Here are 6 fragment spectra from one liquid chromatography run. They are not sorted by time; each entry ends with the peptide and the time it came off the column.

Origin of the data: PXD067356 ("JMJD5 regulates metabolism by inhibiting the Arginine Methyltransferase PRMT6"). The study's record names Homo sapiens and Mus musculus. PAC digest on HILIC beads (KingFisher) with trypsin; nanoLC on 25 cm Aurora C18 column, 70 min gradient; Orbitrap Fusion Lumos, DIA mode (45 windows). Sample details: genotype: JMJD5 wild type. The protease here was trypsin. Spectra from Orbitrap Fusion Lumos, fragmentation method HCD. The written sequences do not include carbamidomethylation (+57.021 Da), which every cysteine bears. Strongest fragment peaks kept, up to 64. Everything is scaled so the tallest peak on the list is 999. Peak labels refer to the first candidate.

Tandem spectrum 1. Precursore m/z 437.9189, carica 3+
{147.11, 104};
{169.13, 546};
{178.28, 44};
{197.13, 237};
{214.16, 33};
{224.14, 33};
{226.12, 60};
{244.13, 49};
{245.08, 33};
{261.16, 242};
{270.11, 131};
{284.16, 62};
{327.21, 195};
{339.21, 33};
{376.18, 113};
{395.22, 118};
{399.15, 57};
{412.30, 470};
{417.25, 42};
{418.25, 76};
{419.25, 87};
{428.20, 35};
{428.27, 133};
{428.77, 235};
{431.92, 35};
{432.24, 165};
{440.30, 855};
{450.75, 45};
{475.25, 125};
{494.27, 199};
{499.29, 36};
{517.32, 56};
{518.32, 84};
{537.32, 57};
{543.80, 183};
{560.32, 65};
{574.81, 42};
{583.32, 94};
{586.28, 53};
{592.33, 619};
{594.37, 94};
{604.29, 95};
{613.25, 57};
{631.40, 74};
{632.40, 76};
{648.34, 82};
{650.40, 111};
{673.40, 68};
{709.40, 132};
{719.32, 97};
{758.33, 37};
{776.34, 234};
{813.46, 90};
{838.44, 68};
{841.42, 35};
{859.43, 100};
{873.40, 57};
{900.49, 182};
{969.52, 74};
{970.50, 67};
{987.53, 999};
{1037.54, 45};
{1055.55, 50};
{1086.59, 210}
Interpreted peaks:
| m/z | ion |
|---|---|
| 147.11 | y1 +K |
| 537.32 | y4 +RFS |
| 650.40 | y5 +L |
| 813.46 | y6 +Y |
| 900.49 | y7 +S |
| 450.75 | y7²⁺ |
| 987.53 | y8 +S |
| 494.27 | y8²⁺ |
| 1086.59 | y9 +V |
| 543.80 | y9²⁺ |
| 592.33 | y10²⁺ +P |
| 395.22 | y10³⁺ |
| 499.29 | b5 |
| 583.32 | b10²⁺ |
| 969.52 | y8-H2O |
| 970.50 | y8-NH3 |
| 574.81 | b10-NH3²⁺ |
| 431.92 | parent-H2O³⁺ |
| 432.24 | parent-NH3³⁺ |
| 284.16 | internal PVS |
Peptide call: KPVSSYLRFSK [99%]
Eluted at 27.5 min

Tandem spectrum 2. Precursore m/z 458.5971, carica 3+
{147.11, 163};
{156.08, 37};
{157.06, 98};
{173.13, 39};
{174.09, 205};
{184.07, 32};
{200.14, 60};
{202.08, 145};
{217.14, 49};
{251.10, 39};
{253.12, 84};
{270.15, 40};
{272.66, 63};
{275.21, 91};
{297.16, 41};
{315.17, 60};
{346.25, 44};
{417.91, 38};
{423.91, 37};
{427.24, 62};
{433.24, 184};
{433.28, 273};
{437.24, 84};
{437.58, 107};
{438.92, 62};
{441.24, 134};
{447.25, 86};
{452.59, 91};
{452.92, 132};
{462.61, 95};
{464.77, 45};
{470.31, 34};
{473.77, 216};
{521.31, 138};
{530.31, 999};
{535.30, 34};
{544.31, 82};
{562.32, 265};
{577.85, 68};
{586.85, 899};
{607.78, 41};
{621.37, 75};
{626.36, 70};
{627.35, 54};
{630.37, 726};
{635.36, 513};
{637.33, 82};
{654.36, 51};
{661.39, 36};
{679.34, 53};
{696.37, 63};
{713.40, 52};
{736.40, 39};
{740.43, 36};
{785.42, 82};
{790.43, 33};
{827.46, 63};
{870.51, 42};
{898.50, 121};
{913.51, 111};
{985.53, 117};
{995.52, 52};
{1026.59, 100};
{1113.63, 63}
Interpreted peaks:
| m/z | ion |
|---|---|
| 147.11 | y1 +K |
| 275.21 | y2 +K |
| 346.25 | y3 +A |
| 433.28 | y4 +S |
| 217.14 | y4²⁺ |
| 562.32 | y5 +E |
| 661.39 | y6 +V |
| 790.43 | y7 +E |
| 473.77 | y8²⁺ +R |
| 530.31 | y9²⁺ +L |
| 586.85 | y10²⁺ +L |
| 630.37 | y11²⁺ +S |
| 202.08 | b2 +NS |
| 315.17 | b3 +L |
| 713.40 | b6 +LRE |
| 544.31 | y5-H2O |
| 272.66 | y5-H2O²⁺ |
| 464.77 | y8-H2O²⁺ |
| 521.31 | y9-H2O²⁺ |
| 577.85 | y10-H2O²⁺ |
| 621.37 | y11-H2O²⁺ |
| 184.07 | b2-H2O |
| 297.16 | b3-H2O |
| 696.37 | b6-NH3 |
| 174.09 | a2 |
| 452.59 | parent-H2O³⁺ |
| 452.92 | parent-NH3³⁺ |
| 200.14 | internal AK |
| 470.31 | internal SLLR |
Peptide call: NSLLREVESAKK [99%]
Eluted at 26.3 min

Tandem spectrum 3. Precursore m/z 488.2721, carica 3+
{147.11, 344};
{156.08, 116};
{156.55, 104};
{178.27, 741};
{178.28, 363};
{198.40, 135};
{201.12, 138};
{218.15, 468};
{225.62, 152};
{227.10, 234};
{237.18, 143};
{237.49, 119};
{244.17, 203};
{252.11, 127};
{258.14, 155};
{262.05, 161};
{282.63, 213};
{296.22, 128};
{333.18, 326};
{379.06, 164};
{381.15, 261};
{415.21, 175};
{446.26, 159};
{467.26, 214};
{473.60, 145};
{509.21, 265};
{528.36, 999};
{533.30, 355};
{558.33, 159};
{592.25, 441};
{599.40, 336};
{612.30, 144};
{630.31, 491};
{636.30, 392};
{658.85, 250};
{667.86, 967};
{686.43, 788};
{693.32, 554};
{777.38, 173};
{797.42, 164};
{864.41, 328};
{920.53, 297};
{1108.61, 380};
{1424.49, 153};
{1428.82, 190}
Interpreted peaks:
| m/z | ion |
|---|---|
| 147.11 | y1 +K |
| 528.36 | y4 +PRK |
| 599.40 | y5 +A |
| 686.43 | y6 +S |
| 920.53 | y8 +SF |
| 1108.61 | y10 +ST |
| 667.86 | y12²⁺ +PE |
| 630.31 | b6 |
| 777.38 | b7 +F |
| 864.41 | b8 +S |
| 658.85 | b12²⁺ |
| 612.30 | b6-H2O |
| 227.10 | internal PE |
Peptide call: KPESTSFSAPRKK [99%]
Eluted at 12.7 min

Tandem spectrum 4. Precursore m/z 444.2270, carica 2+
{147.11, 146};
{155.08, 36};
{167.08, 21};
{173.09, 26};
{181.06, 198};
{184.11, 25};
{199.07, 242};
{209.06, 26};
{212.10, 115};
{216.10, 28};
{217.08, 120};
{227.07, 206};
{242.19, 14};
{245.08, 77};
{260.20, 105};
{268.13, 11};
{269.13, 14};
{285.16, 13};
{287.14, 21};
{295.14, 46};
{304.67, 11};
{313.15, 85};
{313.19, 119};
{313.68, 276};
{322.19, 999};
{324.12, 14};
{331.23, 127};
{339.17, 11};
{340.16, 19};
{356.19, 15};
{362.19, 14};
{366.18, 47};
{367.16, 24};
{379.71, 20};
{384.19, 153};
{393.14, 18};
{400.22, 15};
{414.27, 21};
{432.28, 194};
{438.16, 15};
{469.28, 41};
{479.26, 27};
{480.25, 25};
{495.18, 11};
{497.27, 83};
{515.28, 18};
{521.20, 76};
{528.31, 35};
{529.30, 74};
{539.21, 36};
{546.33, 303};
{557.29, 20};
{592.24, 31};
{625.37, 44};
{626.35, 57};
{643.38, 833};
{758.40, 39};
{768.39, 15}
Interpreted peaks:
| m/z | ion |
|---|---|
| 147.11 | y1 +K |
| 260.20 | y2 +L |
| 331.23 | y3 +A |
| 432.28 | y4 +T |
| 546.33 | y5 +N |
| 643.38 | y6 +P |
| 322.19 | y6²⁺ |
| 758.40 | y7 +D |
| 379.71 | y7²⁺ |
| 245.08 | b2 +ED |
| 242.19 | y2-H2O |
| 414.27 | y4-H2O |
| 528.31 | y5-H2O |
| 529.30 | y5-NH3 |
| 625.37 | y6-H2O |
| 626.35 | y6-NH3 |
| 313.19 | y6-H2O²⁺ |
| 313.68 | y6-NH3²⁺ |
| 227.07 | b2-H2O |
| 324.12 | b3-H2O |
| 438.16 | b4-H2O |
| 539.21 | b5-H2O |
| 217.08 | a2 |
| 155.08 | internal TA-H2O |
| 173.09 | internal TA |
| 184.11 | internal PN-CO |
| 212.10 | internal PN |
| 216.10 | internal NT |
| 269.13 | internal NTA-H2O |
| 287.14 | internal NTA |
| 295.14 | internal PNT-H2O |
| 313.15 | internal PNT |
| 384.19 | internal PNTA |
| 400.22 | internal NTAL |
| 497.27 | internal PNTAL |
Peptide call: EDPNTALK [99%]
Eluted at 17.0 min

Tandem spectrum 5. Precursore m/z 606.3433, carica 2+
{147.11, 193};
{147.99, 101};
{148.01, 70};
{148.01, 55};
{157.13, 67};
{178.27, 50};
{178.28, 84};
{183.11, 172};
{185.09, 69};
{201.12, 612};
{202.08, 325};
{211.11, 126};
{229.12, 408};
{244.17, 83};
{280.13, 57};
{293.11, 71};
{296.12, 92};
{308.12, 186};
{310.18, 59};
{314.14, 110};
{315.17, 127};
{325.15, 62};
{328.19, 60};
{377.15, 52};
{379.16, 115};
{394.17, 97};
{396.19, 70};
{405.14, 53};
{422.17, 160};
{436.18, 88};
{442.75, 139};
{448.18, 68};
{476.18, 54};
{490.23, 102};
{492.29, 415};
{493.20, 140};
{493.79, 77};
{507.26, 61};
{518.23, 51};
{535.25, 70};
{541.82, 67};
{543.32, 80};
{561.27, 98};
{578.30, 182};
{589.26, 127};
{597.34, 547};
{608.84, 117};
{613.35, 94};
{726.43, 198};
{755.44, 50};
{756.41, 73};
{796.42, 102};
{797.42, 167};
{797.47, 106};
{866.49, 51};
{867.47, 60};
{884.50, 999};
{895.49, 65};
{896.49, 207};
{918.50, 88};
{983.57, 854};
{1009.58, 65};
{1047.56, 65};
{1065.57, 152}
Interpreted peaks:
| m/z | ion |
|---|---|
| 147.11 | y1 +K |
| 613.35 | y4 +RYF |
| 726.43 | y5 +L |
| 797.47 | y6 +A |
| 884.50 | y7 +S |
| 442.75 | y7²⁺ |
| 983.57 | y8 +V |
| 492.29 | y8²⁺ |
| 541.82 | y9²⁺ +V |
| 229.12 | b2 +EV |
| 328.19 | b3 +V |
| 755.44 | b7 |
| 918.50 | b8 +Y |
| 1065.57 | b9 +F |
| 866.49 | y7-H2O |
| 867.47 | y7-NH3 |
| 211.11 | b2-H2O |
| 310.18 | b3-H2O |
| 1047.56 | b9-H2O |
| 201.12 | a2 |
| 597.34 | parent-H2O²⁺ |
Peptide call: EVVSALRYFK [99%]
Eluted at 35.2 min

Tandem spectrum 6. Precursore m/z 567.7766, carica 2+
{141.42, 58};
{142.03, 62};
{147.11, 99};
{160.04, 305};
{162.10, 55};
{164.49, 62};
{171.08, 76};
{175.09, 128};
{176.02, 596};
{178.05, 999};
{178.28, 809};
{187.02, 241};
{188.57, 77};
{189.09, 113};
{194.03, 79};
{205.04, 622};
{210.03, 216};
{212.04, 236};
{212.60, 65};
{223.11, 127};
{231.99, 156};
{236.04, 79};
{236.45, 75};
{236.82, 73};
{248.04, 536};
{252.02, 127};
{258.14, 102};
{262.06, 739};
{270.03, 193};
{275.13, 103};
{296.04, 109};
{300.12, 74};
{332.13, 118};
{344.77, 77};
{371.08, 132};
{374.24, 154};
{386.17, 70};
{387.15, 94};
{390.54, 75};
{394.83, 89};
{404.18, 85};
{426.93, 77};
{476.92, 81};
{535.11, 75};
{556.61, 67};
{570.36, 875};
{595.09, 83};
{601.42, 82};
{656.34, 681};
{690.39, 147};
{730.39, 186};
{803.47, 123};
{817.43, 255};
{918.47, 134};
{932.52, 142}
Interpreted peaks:
| m/z | ion |
|---|---|
| 147.11 | y1 +K |
| 374.24 | y3 +VQ |
| 570.36 | y5 +PV |
| 730.39 | y6 +C |
| 817.43 | y7 +S |
| 918.47 | y8 +T |
| 258.14 | y2-NH3 |
| 300.12 | b3-H2O |
| 387.15 | b4-H2O |
| 189.09 | a2 |
Peptide call: ESTSCPVVQK [99%]
Eluted at 17.2 min